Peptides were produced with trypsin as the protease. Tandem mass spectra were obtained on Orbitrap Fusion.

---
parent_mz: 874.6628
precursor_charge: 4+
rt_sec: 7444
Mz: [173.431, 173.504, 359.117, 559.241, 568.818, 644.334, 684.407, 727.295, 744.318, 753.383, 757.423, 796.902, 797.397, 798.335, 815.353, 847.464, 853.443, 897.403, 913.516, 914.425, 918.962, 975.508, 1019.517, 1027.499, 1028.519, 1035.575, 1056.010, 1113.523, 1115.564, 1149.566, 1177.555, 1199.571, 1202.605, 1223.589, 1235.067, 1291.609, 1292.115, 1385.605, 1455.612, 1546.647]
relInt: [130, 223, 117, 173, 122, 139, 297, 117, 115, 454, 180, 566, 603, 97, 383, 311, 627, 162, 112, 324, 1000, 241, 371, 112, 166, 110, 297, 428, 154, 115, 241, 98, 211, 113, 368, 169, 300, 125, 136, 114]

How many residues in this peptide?
34 residues.

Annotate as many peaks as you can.
| m/z | ion |
|---|---|
| 684.407 | y6 |
| 847.464 | y7 +Y |
| 1019.517 | y9 +GD |
| 753.383 | y14²⁺ |
| 796.902 | y15²⁺ +S |
| 853.443 | y16²⁺ +L |
| 918.962 | y17²⁺ +M |
| 975.508 | y18²⁺ +I |
| 1056.010 | y19²⁺ +C[Carboxymethyl] |
| 1113.523 | y20²⁺ +D |
| 1177.555 | y22²⁺ +GA |
| 1235.067 | y23²⁺ +D |
| 1291.609 | y24²⁺ +L |
| 559.241 | b6 |
| 744.318 | b8 +AN |
| 815.353 | b9 +A |
| 914.425 | b10 +V |
| 1027.499 | b11 +L |
| 1199.571 | b13 +DG |
| 1385.605 | b15 +AD |
| 1546.647 | b16 +C[Carboxymethyl] |
| 727.295 | b8-NH3 |
| 798.335 | b9-NH3 |
| 897.403 | b10-NH3 |
| 359.117 | internal-DGAD |
| 797.397 | y15²⁺ iso1 |
| 1292.115 | y24²⁺ iso1 |

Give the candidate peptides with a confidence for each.
AEGSDVANAVLDGADC[Carboxymethyl]IMLSGETAKGDYPLEAVR, very high, 99%

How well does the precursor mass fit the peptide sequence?
A theoretical m/z of 874.6618 puts the error at +1.1 ppm.

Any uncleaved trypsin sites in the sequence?
1 in total, after K25.